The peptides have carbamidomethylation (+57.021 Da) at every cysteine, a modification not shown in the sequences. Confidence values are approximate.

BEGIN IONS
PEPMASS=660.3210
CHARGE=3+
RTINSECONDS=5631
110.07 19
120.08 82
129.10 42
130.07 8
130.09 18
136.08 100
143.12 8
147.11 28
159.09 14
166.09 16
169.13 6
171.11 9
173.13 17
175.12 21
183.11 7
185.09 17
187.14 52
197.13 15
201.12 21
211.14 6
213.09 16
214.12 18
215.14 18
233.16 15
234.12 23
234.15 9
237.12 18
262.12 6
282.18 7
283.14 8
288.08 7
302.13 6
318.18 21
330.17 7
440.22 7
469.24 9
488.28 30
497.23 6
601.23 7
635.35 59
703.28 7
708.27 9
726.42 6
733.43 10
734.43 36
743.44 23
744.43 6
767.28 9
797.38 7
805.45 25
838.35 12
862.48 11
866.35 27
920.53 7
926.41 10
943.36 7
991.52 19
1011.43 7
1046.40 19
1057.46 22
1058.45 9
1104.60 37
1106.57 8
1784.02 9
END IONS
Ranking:
  N[Deamidated]GDPDLNGLNYAVFGLGNK: moderate, 80%
Ion assignments: {"imm Y": 136.08, "imm F": 120.08, "y6": 635.35, "y1-H2O": 129.10, "y7": 734.43, "y5": 488.28, "y1": 147.11, "y3": 318.18, "y1-NH3": 130.09, "b8-NH3": 767.28, "b10": 1011.43, "b3": 288.08, "int PDLN": 440.22}

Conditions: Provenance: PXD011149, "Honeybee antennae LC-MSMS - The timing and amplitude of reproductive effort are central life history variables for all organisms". organism=Apis mellifera. Nurse bee antennae homogenized in liquid nitrogen, urea/thiourea/CHAPS lysis, trypsin digestion, high pH reversed-phase fractionation into 7 fractions; nano-LC-MS/MS on Q Exactive HF with EASY-nLC 1200; label-free quantification in PEAKS. Digested with trypsin.